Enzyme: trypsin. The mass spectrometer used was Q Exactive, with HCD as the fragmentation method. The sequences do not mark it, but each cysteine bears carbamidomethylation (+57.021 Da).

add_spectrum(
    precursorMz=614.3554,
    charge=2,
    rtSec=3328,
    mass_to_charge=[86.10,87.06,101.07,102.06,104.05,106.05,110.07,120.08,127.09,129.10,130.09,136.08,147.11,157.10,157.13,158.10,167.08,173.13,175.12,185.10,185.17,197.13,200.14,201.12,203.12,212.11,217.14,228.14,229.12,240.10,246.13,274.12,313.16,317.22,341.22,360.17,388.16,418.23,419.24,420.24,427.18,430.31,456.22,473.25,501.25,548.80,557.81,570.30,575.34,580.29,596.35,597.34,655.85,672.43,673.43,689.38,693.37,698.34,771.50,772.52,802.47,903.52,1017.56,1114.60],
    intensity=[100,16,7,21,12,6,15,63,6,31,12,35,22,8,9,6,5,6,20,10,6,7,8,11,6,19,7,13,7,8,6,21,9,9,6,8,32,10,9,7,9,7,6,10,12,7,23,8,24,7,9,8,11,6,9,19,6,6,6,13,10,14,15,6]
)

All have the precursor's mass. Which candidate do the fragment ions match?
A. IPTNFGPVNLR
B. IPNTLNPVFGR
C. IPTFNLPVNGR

B = IPNTLNPVFGR. Ion types: b and y; matched: 5 for A, 7 for B and 4 for C.

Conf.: 99%
Annotation: imm(L/I) = 86.10 | imm(N) = 87.06 | imm(F) = 120.08 | y1 = 175.12 | internal-PNT = 313.16 | y10-H2O++ = 548.80 | y10++ = 557.81 | y6 = 689.38 | y7 = 802.47 | y8 = 903.52 | y9 = 1017.56 | y10 = 1114.60